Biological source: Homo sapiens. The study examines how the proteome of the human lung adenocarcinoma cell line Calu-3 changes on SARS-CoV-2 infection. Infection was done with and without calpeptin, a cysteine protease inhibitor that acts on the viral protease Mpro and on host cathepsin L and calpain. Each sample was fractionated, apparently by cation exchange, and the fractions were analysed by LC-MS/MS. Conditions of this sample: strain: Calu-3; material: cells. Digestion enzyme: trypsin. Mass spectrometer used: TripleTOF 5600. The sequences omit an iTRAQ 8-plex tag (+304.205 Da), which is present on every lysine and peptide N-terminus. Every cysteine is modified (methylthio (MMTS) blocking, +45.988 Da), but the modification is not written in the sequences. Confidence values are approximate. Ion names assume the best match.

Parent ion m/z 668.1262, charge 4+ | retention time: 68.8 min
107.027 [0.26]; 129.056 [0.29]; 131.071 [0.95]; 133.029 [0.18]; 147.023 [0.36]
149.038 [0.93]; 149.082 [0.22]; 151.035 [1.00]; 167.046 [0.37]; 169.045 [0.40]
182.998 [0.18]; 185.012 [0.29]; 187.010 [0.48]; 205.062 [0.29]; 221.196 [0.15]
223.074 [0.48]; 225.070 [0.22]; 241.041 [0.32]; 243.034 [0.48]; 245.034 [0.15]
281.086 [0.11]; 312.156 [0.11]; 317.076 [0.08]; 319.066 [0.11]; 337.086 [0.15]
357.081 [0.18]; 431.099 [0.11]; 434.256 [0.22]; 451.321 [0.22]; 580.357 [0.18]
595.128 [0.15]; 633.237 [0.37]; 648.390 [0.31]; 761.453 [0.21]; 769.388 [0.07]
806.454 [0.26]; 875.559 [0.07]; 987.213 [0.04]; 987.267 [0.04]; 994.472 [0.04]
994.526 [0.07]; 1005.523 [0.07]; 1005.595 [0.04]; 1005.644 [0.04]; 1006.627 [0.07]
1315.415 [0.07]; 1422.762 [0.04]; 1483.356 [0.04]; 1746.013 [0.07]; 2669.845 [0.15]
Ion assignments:
- y_1 +K, 451.321
- y_2 +E, 580.357
- y_4 +PE, 806.454
- y_6 +ST, 994.526
- b_1 +E, 434.256
- b_3 +IT, 648.390
- b_6 +LLM, 1005.595
Top candidate: EITLLMQTLNTLSTPEEK
Posterior probability: 90%
Error: -2.3 ppm
Share of listed intensity explained: 11%
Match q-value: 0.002
Protein match: Alpha-taxilin (TXLNA, P40222)
Species: Homo sapiens
Order taken from the database: I2-T3, L4-M6, Q7-L12, S13-T14, P15-E16